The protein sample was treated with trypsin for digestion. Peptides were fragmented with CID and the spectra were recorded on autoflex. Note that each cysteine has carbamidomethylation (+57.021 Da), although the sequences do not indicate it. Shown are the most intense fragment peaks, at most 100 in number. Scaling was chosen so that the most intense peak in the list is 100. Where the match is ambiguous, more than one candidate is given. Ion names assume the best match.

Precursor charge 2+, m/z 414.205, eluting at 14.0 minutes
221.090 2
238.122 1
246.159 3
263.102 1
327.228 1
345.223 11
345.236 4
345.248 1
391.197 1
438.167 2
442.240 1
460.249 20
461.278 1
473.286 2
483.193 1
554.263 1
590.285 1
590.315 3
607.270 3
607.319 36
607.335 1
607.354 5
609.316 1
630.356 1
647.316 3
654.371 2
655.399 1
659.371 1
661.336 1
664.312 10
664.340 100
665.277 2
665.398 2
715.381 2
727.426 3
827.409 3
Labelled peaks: 221.090 (b2), 246.159 (y2), 263.102 (int FD), 345.223 (y3), 442.240 (y4-H2O), 460.249 (y4), 483.193 (b4), 590.285 (y5-NH3), 607.319 (y5), 647.316 (y6-NH3), 664.340 (y6), 827.409 (p)
Leading candidate: YGFDVAR (confidence 98%)
Modified residues: none | Calculated monoisotopic mass: 826.3974 Da | Bonds covered: 5 of 6 | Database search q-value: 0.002 | Observed mass: 826.395 Da | Order not shown by the fragments: A6-R7